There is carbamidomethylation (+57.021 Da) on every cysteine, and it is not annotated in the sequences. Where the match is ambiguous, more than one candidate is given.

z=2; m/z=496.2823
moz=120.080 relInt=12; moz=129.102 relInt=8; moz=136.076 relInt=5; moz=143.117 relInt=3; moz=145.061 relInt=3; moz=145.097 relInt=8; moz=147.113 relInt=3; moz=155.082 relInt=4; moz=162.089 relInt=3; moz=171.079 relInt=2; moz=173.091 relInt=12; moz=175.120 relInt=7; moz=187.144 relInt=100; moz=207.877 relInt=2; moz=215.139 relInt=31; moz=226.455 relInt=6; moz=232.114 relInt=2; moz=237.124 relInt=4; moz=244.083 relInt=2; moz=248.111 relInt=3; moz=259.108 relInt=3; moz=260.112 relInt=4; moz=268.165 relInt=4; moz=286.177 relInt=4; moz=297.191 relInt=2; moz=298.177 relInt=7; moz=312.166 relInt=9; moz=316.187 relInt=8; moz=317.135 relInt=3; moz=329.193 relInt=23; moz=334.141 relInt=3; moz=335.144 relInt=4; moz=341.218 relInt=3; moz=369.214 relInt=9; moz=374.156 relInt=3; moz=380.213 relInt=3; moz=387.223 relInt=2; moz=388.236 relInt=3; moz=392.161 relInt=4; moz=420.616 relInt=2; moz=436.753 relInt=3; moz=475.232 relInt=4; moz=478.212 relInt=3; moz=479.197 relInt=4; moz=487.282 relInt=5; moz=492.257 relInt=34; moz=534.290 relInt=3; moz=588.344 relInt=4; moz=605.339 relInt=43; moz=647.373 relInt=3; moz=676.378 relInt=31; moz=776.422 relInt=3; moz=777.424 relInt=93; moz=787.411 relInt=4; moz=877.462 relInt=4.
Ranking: {"TLTALYPGR": "confident"}
Mods: none
Molecular formula: C45H74N12O13
Error: +0.2 ppm
Share of listed intensity explained: 79%
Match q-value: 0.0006
Neutral mass: 990.550 Da
Stretches of unproven order: T1-L2, P7-G8
Peak identities:
136.076: imm. Y
145.097: internal TA-CO
155.082: internal PG
173.091: internal TA
175.120: y1
187.144: a2
215.139: b2
268.165: internal LTA-H2O
286.177: internal LTA
298.177: b3-H2O
312.166: y3-NH3
316.187: b3
329.193: y3
369.214: b4-H2O
380.213: y7-H2O++
387.223: b4
436.753: y8-H2O++
475.232: y4-NH3
487.282: precursor-H2O++
492.257: y4
605.339: y5
676.378: y6
777.424: y7

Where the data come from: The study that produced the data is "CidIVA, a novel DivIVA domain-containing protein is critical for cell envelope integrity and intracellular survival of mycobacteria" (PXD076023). Conditions of this sample: organism: Mycobacterium smegmatis; material: cell lysate immunoprecipitate; treatment: anti-FLAG pull-down; time: 12 h growth. The protein sample was treated with trypsin for digestion. Mass spectrometer orbitrap, fragmentation HCD.